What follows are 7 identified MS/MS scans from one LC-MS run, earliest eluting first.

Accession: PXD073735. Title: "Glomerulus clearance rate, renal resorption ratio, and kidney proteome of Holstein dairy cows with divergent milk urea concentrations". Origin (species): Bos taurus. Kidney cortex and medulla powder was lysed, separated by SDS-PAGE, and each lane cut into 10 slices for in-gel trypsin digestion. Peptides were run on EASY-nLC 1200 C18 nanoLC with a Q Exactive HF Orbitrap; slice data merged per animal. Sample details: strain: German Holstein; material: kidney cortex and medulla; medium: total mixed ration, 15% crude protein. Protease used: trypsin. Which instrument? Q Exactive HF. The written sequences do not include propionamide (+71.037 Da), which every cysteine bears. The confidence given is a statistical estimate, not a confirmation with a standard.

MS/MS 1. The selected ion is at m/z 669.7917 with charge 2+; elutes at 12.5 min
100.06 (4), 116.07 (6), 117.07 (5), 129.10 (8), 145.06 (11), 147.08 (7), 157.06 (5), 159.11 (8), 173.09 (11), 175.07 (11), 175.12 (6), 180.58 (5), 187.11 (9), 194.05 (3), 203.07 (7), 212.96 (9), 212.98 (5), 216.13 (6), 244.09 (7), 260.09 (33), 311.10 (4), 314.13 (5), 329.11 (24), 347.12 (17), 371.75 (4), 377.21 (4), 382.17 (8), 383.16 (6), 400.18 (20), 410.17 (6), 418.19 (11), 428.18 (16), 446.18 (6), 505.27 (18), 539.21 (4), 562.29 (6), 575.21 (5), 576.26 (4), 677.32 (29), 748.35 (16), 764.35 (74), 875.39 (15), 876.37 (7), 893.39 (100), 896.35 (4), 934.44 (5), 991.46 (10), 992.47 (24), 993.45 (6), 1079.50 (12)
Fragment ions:
- y1, 175.12
- y3, 377.21
- y4, 505.27
- y6, 677.32
- y7, 764.35
- y8, 893.39
- y9, 992.47
- y10, 1079.50
- b2, 145.06
- b3, 260.09
- b4, 347.12
- b5, 446.18
- y8-H2O, 875.39
- y8-NH3, 876.37
- b4-H2O, 329.11
- b5-H2O, 428.18
- a2, 117.07
- a5, 418.19
- internal SV-CO, 159.11
- internal DS-CO, 175.07
- internal SV, 187.11
- internal DS, 203.07
- internal DQ, 244.09
Sequence: SGDSVESGDQTTR, probability 0.99
Source protein: Torsin-1A-interacting protein 1 (TOR1AIP1, F1N4E5)
Protein positions: 241-253
Species: Bos taurus
Neutral mass: 1337.569 Da

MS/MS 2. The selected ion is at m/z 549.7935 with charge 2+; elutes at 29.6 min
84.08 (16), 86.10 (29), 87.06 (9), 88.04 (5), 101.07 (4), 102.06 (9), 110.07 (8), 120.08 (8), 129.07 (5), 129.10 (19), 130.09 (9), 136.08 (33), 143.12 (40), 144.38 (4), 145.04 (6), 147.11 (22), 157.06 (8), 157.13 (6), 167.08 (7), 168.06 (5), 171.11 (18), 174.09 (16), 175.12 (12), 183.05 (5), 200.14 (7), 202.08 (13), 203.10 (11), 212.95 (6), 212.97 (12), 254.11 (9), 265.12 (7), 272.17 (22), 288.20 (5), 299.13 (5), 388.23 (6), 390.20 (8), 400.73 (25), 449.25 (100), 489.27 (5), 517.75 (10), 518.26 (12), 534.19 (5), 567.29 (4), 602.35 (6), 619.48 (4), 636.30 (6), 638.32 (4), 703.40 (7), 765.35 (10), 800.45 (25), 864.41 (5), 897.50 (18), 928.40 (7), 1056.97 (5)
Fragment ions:
- y1, 147.11
- y3, 390.20
- y4, 489.27
- y5, 602.35
- y6, 703.40
- y7, 800.45
- y7++, 400.73
- y8, 897.50
- y8++, 449.25
- b2, 202.08
- b3, 299.13
- y1-H2O, 129.10
- y1-NH3, 130.09
- a1, 87.06
- a2, 174.09
- imm K-NH3, 84.08
- imm L/I, 86.10
- imm D, 88.04
- imm Q, 101.07
Sequence: NSPPTIVQDK, probability 0.99
Source protein: Target of myb1 like 2 membrane trafficking protein (TOM1L2, A0A3Q1N3D0)
Protein positions: 107-116
Species: Bos taurus
Neutral mass: 1097.572 Da

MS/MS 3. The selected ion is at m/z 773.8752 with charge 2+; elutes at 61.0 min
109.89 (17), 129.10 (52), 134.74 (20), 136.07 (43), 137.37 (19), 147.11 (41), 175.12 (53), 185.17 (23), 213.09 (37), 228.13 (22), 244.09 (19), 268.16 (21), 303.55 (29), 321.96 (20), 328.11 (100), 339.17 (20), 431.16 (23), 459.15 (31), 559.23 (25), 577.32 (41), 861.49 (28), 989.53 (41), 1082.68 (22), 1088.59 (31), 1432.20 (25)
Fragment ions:
- y1, 147.11
- y5, 577.32
- y9, 989.53
- y10, 1088.59
- b2, 213.09
- b3, 328.11
- b4, 459.15
- y1-H2O, 129.10
- a4, 431.16
- internal VQ, 228.13
Sequence: DPDMVQNAVSETIK, probability 0.90
Source protein: 2,4-dienoyl-CoA reductase [(3E)-enoyl-CoA-producing], mitochondrial (DECR1, A0A3Q1LNW7)
Protein positions: 114-127
Species: Bos taurus
Neutral mass: 1545.736 Da

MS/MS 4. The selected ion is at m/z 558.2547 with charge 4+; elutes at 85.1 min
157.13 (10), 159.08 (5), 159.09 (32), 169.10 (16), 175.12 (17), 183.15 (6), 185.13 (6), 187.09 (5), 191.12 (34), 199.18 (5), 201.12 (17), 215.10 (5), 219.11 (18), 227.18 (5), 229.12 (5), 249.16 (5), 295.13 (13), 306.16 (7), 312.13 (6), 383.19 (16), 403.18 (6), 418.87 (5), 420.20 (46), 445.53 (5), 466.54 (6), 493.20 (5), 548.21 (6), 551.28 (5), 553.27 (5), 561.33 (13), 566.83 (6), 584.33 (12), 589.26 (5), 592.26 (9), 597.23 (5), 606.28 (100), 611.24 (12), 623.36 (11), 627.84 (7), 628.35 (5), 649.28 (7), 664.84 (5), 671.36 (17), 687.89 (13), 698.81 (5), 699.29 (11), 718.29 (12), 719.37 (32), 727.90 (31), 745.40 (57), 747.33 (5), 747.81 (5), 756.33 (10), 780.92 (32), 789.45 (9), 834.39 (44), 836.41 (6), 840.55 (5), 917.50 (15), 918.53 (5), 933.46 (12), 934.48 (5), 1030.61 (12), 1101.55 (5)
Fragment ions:
- y1, 175.12
- y2, 306.16
- y3, 420.20
- y4, 606.28
- y5, 719.37
- y6, 834.39
- y7, 933.46
- y9, 1101.55
- y9++, 551.28
- b12++, 649.28
- b13++, 698.81
- b14++, 756.33
- y3-NH3, 403.18
- y4-NH3, 589.26
- y4-NH3++, 295.13
- b14-H2O++, 747.33
- b14-NH3++, 747.81
- internal PA, 169.10
- internal DI-CO, 201.12
- internal VD, 215.10
- internal DI, 229.12
- internal DPAV, 383.19
- imm W, 159.09
Sequence: NPDSHGYDKDPAVDIWNMR, probability 0.90
Source protein: NADH dehydrogenase [ubiquinone] 1 beta subcomplex subunit 11, mitochondrial (NDUFB11, Q8HXG5)
Protein positions: 70-88
Species: Bos taurus
Neutral mass: 2228.990 Da

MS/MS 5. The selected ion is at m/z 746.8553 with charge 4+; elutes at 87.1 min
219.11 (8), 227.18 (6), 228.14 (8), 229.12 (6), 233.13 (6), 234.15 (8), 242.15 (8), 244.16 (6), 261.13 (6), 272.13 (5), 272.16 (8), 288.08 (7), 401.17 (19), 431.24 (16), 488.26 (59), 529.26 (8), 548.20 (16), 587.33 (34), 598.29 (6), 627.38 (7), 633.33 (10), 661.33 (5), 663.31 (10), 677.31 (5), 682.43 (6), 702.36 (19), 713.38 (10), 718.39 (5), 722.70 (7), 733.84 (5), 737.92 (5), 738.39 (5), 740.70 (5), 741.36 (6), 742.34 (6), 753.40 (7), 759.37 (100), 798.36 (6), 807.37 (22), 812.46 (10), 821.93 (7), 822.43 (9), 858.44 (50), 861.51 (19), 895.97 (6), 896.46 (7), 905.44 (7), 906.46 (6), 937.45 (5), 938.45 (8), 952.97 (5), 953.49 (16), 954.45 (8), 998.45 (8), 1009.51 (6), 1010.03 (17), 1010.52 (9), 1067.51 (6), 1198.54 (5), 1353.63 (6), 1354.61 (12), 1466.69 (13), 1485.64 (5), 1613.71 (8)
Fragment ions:
- y4, 431.24
- y5, 488.26
- y6, 587.33
- y7, 702.36
- y8, 759.37
- y9, 858.44
- b3, 272.16
- b5, 529.26
- b13, 1353.63
- b13++, 677.31
- b14, 1466.69
- b14++, 733.84
- b15, 1613.71
- b15++, 807.37
- y8-H2O, 741.36
- y8-NH3, 742.34
- b10-H2O, 998.45
- b15-H2O++, 798.36
- a3, 244.16
- internal VE, 229.12
- internal IM[+15.9949]-CO, 233.13
- internal LQ, 242.15
- internal IM[+15.9949], 261.13
- internal GDD, 288.08
- internal IGDD, 401.17
Sequence: SALQEMGVEAHEAIM[+15.9949]IGDDIVGDVGGAQR, probability 0.90
Source protein: Phospholysine phosphohistidine inorganic pyrophosphate phosphatase (LHPP, Q0VD18)
Protein positions: 197-225
Species: Bos taurus
Neutral mass: 2983.392 Da

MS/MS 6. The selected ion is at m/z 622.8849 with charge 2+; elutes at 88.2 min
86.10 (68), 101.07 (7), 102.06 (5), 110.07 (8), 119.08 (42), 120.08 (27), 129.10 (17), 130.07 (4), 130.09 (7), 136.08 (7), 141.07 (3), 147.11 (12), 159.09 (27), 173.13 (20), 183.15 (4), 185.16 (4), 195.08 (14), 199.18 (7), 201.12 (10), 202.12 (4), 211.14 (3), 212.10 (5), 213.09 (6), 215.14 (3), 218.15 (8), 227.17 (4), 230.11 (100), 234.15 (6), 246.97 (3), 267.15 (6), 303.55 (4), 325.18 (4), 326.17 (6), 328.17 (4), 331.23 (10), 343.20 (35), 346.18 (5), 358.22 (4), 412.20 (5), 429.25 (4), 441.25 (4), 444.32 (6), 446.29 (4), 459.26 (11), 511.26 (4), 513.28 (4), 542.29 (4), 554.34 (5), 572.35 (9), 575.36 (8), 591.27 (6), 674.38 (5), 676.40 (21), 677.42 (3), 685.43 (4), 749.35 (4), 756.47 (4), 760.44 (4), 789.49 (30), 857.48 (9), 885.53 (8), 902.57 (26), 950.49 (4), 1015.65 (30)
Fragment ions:
- y1, 147.11
- y2, 218.15
- y3, 331.23
- y4, 444.32
- y5, 575.36
- y6, 676.40
- y7, 789.49
- y8, 902.57
- y9, 1015.65
- b2, 230.11
- b3, 343.20
- y1-H2O, 129.10
- y1-NH3, 130.09
- y2-NH3, 201.12
- b2-H2O, 212.10
- b2-NH3, 213.09
- b3-H2O, 325.18
- b3-NH3, 326.17
- a2, 202.12
- internal LL-CO, 199.18
- internal LT, 215.14
- internal LL, 227.17
- internal LTM-H2O, 328.17
- internal LTM, 346.18
- internal LLTM, 459.26
- imm L/I, 86.10
- imm Q, 101.07
Sequence: TQLLLTMLLAK, probability 0.99
Source protein: BH3-interacting domain death agonist (BID, F6QP63)
Protein positions: 177-187
Species: Bos taurus
Neutral mass: 1243.755 Da

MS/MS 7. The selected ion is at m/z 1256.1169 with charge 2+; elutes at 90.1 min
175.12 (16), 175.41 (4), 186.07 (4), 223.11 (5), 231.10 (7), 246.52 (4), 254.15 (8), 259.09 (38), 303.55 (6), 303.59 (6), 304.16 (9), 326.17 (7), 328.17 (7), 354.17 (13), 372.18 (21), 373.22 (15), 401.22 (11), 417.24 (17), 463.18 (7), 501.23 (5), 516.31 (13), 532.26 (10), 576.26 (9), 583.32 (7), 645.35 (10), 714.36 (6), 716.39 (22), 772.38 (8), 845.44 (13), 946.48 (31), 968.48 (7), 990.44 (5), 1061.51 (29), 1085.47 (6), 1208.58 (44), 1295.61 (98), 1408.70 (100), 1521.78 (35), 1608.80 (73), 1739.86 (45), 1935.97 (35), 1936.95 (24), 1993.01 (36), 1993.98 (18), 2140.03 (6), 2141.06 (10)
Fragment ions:
- y1, 175.12
- y2, 304.16
- y3, 417.24
- y4, 516.31
- y5, 645.35
- y6, 716.39
- y7, 845.44
- y8, 946.48
- y9, 1061.51
- y10, 1208.58
- y11, 1295.61
- y12, 1408.70
- y13, 1521.78
- y14, 1608.80
- y15, 1739.86
- y17, 1935.97
- y17++, 968.48
- y18, 1993.01
- y19, 2140.03
- b2, 259.09
- b3, 372.18
- b5, 576.26
- b7, 772.38
- b9, 990.44
- b3-H2O, 354.17
- b4-H2O, 501.23
- a2, 231.10
- internal GPV, 254.15
- internal PVM, 328.17
- internal FGPV, 401.22
Sequence: EEIFGPVMSILSFDTEAEVLER, probability 0.99
Source protein: 4-trimethylaminobutyraldehyde dehydrogenase (ALDH9A1, Q2KJH9)
Protein positions: 390-411
Species: Bos taurus
Neutral mass: 2510.219 Da